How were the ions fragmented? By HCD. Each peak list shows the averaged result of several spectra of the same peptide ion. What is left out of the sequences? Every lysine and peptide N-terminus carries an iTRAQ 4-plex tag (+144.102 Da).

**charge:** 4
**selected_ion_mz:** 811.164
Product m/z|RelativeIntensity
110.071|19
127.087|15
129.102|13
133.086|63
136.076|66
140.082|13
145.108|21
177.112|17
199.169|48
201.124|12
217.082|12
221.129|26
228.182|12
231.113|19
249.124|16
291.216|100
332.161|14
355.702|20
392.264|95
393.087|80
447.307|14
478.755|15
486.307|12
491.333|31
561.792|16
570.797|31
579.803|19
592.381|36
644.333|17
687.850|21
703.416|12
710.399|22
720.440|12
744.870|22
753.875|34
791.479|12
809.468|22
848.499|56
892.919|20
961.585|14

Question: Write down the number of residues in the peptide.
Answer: The peptide has 26 residues.

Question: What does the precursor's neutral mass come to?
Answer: Evaluating 4 × (m/z − 1.00728) gives 3240.627 Da.

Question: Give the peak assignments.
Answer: 291.22: y1 | 392.26: y2 | 491.33: y3 | 592.38: y4 | 720.44: y5 | 791.48: y6 | 848.50: y7 | 961.59: y8 | 486.31: b3 | 710.40: b5 | 355.70: b5²⁺ | 809.47: b6 | 478.76: b7²⁺ | 579.80: b9²⁺ | 753.88: b12²⁺ | 892.92: b14²⁺ | 703.42: y5-NH3 | 570.80: b9-H2O²⁺ | 644.33: b10-H2O²⁺ | 687.85: b11-H2O²⁺ | 744.87: b12-H2O²⁺ | 201.12: internal TV | 217.08: internal ES | 221.13: internal TF-CO | 231.11: internal TF-H2O | 249.12: internal TF | 110.07: imm H | 136.08: imm Y | 145.11: tag ion

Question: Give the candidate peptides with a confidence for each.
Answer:
#1 IVESHVM(ox)TTFSNYDTFTFLGAQTVTK [very high, 99%]

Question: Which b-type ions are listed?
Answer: b3, b5, b6, b7, b9, b12 and b14.